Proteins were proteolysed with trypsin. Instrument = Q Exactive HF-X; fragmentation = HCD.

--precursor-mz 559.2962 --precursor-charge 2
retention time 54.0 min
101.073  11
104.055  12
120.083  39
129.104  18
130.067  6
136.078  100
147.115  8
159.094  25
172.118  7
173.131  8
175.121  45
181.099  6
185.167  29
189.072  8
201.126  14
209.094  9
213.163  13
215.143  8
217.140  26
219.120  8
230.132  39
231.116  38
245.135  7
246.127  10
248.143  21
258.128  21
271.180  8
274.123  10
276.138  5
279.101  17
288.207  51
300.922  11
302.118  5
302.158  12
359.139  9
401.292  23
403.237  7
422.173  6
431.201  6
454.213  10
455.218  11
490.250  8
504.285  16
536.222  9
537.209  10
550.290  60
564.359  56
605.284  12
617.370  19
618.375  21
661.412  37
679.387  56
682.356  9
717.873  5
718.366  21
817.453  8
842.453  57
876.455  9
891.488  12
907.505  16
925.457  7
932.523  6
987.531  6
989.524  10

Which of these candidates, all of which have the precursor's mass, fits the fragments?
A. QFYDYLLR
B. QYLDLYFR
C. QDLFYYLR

A, namely QFYDYLLR. Matching the b and y ions to the spectrum gives 8 for A, 2 for B and 3 for C.

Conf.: confident
Matched peaks:
175.121  y1
288.207  y2
401.292  y3
564.359  y4
679.387  y5
842.453  y6
989.524  y7
276.138  b2
271.180  y2-NH3
258.128  b2-H2O
422.173  b3-NH3
536.222  b4-H2O
537.209  b4-NH3
925.457  b7-H2O
101.073  a1
248.143  a2
550.290  p-H2O(2+)
279.101  int YD
120.083  immonium F
136.078  immonium Y